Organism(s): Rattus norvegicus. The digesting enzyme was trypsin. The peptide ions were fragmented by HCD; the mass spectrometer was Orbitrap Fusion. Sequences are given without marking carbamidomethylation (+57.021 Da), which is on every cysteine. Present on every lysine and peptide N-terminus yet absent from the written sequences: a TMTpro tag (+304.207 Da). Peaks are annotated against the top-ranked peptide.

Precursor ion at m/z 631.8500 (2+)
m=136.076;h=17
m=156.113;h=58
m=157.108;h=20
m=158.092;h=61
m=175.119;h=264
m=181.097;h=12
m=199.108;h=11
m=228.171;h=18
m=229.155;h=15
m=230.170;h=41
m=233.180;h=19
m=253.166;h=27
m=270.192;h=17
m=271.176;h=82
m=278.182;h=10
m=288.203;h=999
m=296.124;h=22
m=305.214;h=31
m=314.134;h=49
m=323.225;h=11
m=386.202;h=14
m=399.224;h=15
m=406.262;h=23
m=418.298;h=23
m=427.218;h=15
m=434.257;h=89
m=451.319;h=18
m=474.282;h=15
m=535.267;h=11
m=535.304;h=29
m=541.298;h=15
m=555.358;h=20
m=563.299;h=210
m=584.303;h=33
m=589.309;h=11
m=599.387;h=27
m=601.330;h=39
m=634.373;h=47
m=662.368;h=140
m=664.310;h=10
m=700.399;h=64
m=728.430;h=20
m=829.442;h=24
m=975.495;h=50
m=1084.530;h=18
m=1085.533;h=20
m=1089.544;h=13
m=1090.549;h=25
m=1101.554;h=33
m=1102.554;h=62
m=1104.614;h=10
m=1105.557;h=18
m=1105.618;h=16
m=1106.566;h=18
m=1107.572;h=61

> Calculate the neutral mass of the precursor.
1261.685 Da. Working: subtract the proton mass 1.00728 from the m/z, then multiply by 2.

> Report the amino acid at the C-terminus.
The residue is arginine (R).

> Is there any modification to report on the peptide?
Modifications to report: none.

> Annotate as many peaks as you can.
157.108 -> y1-H2O; 158.092 -> y1-NH3; 175.119 -> y1; 181.097 -> int PT-H2O; 199.108 -> int PT; 270.192 -> y2-H2O; 271.176 -> y2-NH3; 288.203 -> y2; 296.124 -> int PTD-H2O; 305.214 -> whole tag; 314.134 -> int PTD; 386.202 -> y3-NH3; 406.262 -> a1; 427.218 -> int EVPT; 434.257 -> b1; 535.304 -> a2; 563.299 -> b2; 584.303 -> y5-NH3; 601.330 -> y5; 634.373 -> a3; 662.368 -> b3; 700.399 -> y6; 829.442 -> y7; 975.495 -> b6

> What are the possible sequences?
EEVPTDLR
Posterior probability: 95%